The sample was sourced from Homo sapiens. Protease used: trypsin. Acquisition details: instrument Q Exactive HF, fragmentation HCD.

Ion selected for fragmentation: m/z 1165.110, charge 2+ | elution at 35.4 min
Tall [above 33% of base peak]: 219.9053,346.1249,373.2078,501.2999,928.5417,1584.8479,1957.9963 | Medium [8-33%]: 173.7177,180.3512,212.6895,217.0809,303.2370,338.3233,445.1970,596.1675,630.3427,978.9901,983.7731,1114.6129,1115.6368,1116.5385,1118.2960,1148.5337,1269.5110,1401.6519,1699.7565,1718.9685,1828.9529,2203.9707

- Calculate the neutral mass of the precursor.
  Applying (m/z − 1.00728) × 2 yields 2328.205 Da.

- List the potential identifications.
  - SEEVATKEELVADAKVEKPEK | 0.99

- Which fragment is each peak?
  y3 (373.21), b3 (346.12), y4 (501.30), y14 (1584.85), y8 (928.54), y5 (630.34), b13 (1401.65), y10 (1114.61), b4 (445.20), b10 (1116.54), b2 (217.08)

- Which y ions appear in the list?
  y3, y4, y5, y8, y10 and y14.

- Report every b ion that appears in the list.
  b2, b3, b4, b10 and b13.

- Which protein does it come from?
  Neurofilament medium polypeptide (NEFM, P07197), residues 592 to 612.

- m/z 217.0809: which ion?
  What appears at m/z 217.0809 is b2, namely the first 2 residues (SE), charge 1+.